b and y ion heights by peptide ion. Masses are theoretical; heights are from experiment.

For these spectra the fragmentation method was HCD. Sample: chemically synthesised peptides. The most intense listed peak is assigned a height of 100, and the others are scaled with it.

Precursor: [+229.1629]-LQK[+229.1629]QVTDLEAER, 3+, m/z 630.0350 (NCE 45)
- {175.119, 100} [y1]
- {304.162, 8} [y2]
- {343.254, 56} [b1]
- {375.199, 47} [y3]
- {414.789, 21} [b3 2+]
- {471.313, 25} [b2]
- {478.818, 32} [b4 2+]
- {504.241, 9} [y4]
- {528.352, 14} [b5 2+]
- {578.876, 5} [b6 2+]
- {617.325, 86} [y5]
- {636.390, 94} [b7 2+]
- {692.932, 6} [b8 2+]
- {732.352, 9} [y6]
- {757.453, 9} [b9 2+]
- {833.400, 15} [y7]
- {857.493, 6} [b11 2+]
- {932.468, 8} [y8]
- {1060.527, 6} [y9]

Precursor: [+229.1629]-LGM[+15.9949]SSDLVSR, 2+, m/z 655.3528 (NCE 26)
- {175.119, 20} [y1]
- {262.151, 3} [y2]
- {343.254, 24} [b1]
- {361.219, 2} [y3]
- {400.276, 5} [b2]
- {474.303, 100} [y4]
- {547.311, 3} [b3]
- {634.343, 7} [b4]
- {676.362, 5} [y6]
- {763.394, 6} [y7]
- {836.402, 66} [b6]
- {949.486, 16} [b7]
- {967.451, 17} [y9]
- {1048.555, 17} [b8]
- {1135.587, 11} [b9]

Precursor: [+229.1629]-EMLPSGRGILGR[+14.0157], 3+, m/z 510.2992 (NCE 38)
- {189.135, 44} [y1]
- {246.156, 10} [y2]
- {343.227, 3} [y6 2+]
- {359.213, 31} [b1]
- {359.240, 11} [y3]
- {371.738, 9} [y7 2+]
- {463.780, 31} [y9 2+]
- {472.324, 8} [y4]
- {490.253, 83} [b2]
- {500.776, 21} [b7 2+]
- {520.322, 9} [y10 2+]
- {529.346, 58} [y5]
- {585.842, 55} [y11 2+]
- {603.337, 100} [b3]
- {642.371, 14} [b10 2+]
- {670.882, 26} [b11 2+]
- {700.390, 6} [b4]
- {787.422, 6} [b5]
- {844.444, 5} [b6]
- {926.553, 5} [y9]

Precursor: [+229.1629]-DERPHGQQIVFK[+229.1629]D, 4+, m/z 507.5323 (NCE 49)
- {134.045, 4} [y1]
- {288.822, 5} [b5 3+]
- {307.830, 2} [b6 3+]
- {315.674, 8} [b3 2+]
- {345.197, 74} [b1]
- {350.516, 12} [b7 3+]
- {364.200, 5} [b4 2+]
- {432.730, 33} [b5 2+]
- {461.241, 53} [b6 2+]
- {474.240, 11} [b2]
- {491.303, 54} [y2]
- {525.270, 100} [b7 2+]
- {589.299, 55} [b8 2+]
- {630.341, 6} [b3]
- {638.371, 59} [y3]
- {645.841, 3} [b9 2+]
- {727.394, 2} [b4]
- {737.440, 14} [y4]
- {921.474, 1} [b6]
- {1049.533, 2} [b7]

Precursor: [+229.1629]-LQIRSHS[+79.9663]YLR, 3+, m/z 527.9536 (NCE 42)
- {175.119, 100} [y1]
- {288.203, 7} [y2]
- {343.254, 26} [b1]
- {370.753, 22} [b4 2+]
- {414.269, 8} [b5 2+]
- {451.266, 14} [y3]
- {471.313, 54} [b2]
- {482.798, 13} [b6 2+]
- {584.397, 11} [b3]

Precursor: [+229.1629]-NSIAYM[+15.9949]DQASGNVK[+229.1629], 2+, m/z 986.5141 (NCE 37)
- {344.213, 46} [b1]
- {376.276, 87} [y1]
- {431.245, 89} [b2]
- {475.344, 30} [y2]
- {544.329, 84} [b3]
- {589.387, 16} [y3]
- {615.366, 100} [b4]
- {646.409, 39} [y4]
- {733.441, 52} [y5]
- {778.430, 50} [b5]
- {804.478, 30} [y6]
- {925.465, 3} [b6]
- {932.536, 51} [y7]
- {1040.492, 11} [b7]
- {1047.563, 24} [y8]
- {1168.551, 4} [b8]
- {1194.599, 4} [y9]
- {1239.588, 2} [b9]
- {1357.662, 3} [y10]
- {1428.699, 4} [y11]
- {1497.684, 3} [b12]

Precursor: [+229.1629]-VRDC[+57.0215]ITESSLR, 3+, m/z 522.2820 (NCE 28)
- {175.119, 81} [y1]
- {243.174, 11} [b2 2+]
- {288.203, 4} [y2]
- {300.687, 72} [b3 2+]
- {346.682, 9} [y6 2+]
- {375.235, 3} [y3]
- {380.702, 24} [b4 2+]
- {437.244, 17} [b5 2+]
- {462.267, 58} [y4]
- {487.768, 10} [b6 2+]
- {552.289, 81} [b7 2+]
- {591.310, 29} [y5]
- {595.805, 26} [b8 2+]
- {600.367, 7} [b3]
- {639.321, 100} [b9 2+]
- {692.357, 56} [y6]
- {695.864, 61} [b10 2+]
- {805.441, 11} [y7]
- {965.472, 12} [y8]
- {1277.636, 3} [b9]